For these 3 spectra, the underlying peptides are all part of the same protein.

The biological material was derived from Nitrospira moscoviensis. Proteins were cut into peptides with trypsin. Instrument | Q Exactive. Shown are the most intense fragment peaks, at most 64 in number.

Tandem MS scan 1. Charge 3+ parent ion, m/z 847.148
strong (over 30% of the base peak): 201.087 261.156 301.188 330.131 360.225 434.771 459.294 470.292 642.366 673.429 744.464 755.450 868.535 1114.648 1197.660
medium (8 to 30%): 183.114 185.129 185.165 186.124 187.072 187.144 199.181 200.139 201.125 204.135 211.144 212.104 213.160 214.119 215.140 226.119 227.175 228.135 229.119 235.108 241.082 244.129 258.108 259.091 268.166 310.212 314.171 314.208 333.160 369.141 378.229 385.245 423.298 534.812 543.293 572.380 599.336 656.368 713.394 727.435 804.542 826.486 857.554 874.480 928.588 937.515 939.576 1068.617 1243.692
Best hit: M[Oxidation]GKPLVIIAEEVEGEALATLVVNK, probable
Peak assignments: 261.156 = y2 +NK, 360.225 = y3 +V, 459.294 = y4 +V, 572.380 = y5 +L, 673.429 = y6 +T, 744.464 = y7 +A, 857.554 = y8 +L, 928.588 = y9 +A, 1114.648 = y11 +GE, 1243.692 = y12 +E, 333.160 = b3 +M[Oxidation]GK, 543.293 = b5 +PL, 642.366 = b6 +V, 755.450 = b7 +I, 378.229 = b7++, 868.535 = b8 +I, 434.771 = b8++, 939.576 = b9 +A, 470.292 = b9++, 1068.617 = b10 +E, 534.812 = b10++, 1197.660 = b11 +E, 599.336 = b11++, 713.394 = b13++ +VE, 244.129 = y2-NH3, 727.435 = y7-NH3, 804.542 = b8-CH4SO, 185.129 = internal IA, 185.165 = internal LV-CO, 186.124 = internal GK, 187.072 = internal EG, 187.144 = internal TL-CO, 199.181 = internal II-CO, 201.087 = internal AE, 201.125 = internal EV-CO, 211.144 = internal PL, 213.160 = internal LV, 214.119 = internal VN, 215.140 = internal TL, 227.175 = internal II, 229.119 = internal EV, 241.082 = internal EE-H2O, 258.108 = internal GEA, 259.091 = internal EE, 310.212 = internal PLV, 314.171 = internal IAE, 314.208 = internal TLV, 330.131 = internal AEE, 385.245 = internal ATLV, 423.298 = internal PLVI

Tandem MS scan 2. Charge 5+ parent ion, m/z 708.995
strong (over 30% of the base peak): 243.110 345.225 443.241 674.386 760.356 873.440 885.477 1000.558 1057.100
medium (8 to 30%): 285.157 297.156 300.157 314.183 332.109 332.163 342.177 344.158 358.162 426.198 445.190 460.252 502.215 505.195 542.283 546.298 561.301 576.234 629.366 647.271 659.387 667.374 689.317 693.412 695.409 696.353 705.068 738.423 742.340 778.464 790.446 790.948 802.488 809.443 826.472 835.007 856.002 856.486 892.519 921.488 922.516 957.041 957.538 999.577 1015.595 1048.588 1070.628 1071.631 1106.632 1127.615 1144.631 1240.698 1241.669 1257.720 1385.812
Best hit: AM[Oxidation]LEDIAILTGGQVISEDLGIKLENVKLTDLGR, confident
Peak assignments: 345.225 = y3 +LGR, 460.252 = y4 +D, 561.301 = y5 +T, 674.386 = y6 +L, 1015.595 = y9 +NVK, 1144.631 = y10 +E, 1257.720 = y11 +L, 629.366 = y11++, 1385.812 = y12 +K, 693.412 = y12++, 778.464 = y14++ +GI, 835.007 = y15++ +L, 892.519 = y16++ +D, 957.041 = y17++ +E, 1000.558 = y18++ +S, 667.374 = y18+++, 1057.100 = y19++ +I, 705.068 = y19+++, 1106.632 = y20++ +V, 332.163 = b3 +AM[Oxidation]L, 576.234 = b5 +ED, 689.317 = b6 +I, 760.356 = b7 +A, 873.440 = b8 +I, 1127.615 = y10-NH3, 1240.698 = y11-NH3, 1048.588 = y19-NH3++, 696.353 = b7-CH4SO, 742.340 = b7-H2O, 809.443 = b8-CH4SO, 243.110 = internal GGQ, 285.157 = internal GQV, 300.157 = internal DIA, 332.109 = internal SED, 342.177 = internal GGQV, 344.158 = internal TGGQ, 358.162 = internal LED, 445.190 = internal ISED, 505.195 = internal M[Oxidation]LED, 957.538 = y17++ iso1

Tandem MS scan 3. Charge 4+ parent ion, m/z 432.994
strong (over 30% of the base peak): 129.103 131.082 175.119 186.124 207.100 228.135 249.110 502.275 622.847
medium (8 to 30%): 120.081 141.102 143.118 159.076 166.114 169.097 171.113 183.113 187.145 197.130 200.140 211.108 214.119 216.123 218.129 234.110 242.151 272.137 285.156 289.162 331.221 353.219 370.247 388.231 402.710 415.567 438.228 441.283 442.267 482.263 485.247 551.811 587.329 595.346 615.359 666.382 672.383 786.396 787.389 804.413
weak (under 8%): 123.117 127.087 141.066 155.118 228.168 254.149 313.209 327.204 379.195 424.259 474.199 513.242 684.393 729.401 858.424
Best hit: GTLNVAAVKAPGFGDRR, confident
Peak assignments: 175.119 = y1 +R, 331.221 = y2 +R, 166.114 = y2++, 804.413 = y7, 402.710 = y7++, 438.228 = y8++ +A, 502.275 = y9++ +K, 551.811 = y10++ +V, 587.329 = y11++ +A, 622.847 = y12++ +A, 415.567 = y12+++, 672.383 = y13++ +V, 729.401 = y14++ +N, 159.076 = b2 +GT, 313.209 = y2-H2O, 786.396 = y7-H2O, 787.389 = y7-NH3, 858.424 = y8-NH3, 141.066 = b2-H2O, 254.149 = b3-H2O, 131.082 = a2, 242.151 = internal VAA, 285.156 = internal NVA, 327.204 = internal LNV, 370.247 = internal AAVK, 474.199 = internal PGFGD, 120.081 = immonium F

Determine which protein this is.
Chaperonin GroEL (groEL, A0A0K2G9S5).

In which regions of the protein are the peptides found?
MGKPLVIIAEEVEGEALATLVVNK (242-265), GTLNVAAVKAPGFGDRR (268-284), AMLEDIAILTGGQVISEDLGIKLENVKLTDLGR (286-318).

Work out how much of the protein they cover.
covered=74; length=545 residues; coverage=14%